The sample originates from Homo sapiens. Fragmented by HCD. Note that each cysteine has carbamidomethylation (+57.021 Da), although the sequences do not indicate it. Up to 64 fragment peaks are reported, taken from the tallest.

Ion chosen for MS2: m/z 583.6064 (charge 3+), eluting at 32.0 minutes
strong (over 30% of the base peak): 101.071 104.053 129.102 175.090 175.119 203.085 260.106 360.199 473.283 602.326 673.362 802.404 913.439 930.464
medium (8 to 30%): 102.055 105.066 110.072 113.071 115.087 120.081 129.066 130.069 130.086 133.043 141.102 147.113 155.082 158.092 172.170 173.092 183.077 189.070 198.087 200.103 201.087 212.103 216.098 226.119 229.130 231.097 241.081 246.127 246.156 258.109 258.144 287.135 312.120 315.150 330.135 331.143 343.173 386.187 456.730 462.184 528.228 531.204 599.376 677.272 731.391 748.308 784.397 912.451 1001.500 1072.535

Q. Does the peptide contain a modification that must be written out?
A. Nope.

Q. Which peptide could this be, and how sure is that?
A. MAGMASQAAQEAEINAR
Certainty: near certain, 99%

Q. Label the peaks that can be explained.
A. y6 673.362, y7 802.404, y4 473.283, y5 602.326, y1 175.119, b3 260.106, y8 930.464, immonium Q 101.071, immonium M 104.053, a2 175.090, y3 360.199, y8-NH3 913.439, b2 203.085, immonium E 102.055, internal-SQ 216.098, y3-NH3 343.173, y9 1001.500, internal-QA 200.103, internal-ASQ 287.135, internal-EA 201.087, y1-NH3 158.092, internal-AGMA 331.143, y7-H2O 784.397, y2 246.156, internal-AG 129.066, b5 462.184, b7 677.272, y10 1072.535, internal-EA-H2O 183.077, b8 748.308, internal-QE 258.109, internal-EA-CO 173.092, y8-H2O++ 456.730, internal-SQ-H2O 198.087, y8-H2O 912.451, b6-H2O 531.204, internal-GM 189.070, y2-NH3 229.130

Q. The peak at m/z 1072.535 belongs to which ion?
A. That peak, m/z 1072.535, is y10: the last 10 residues (AAQEAEINAR), charge 1+.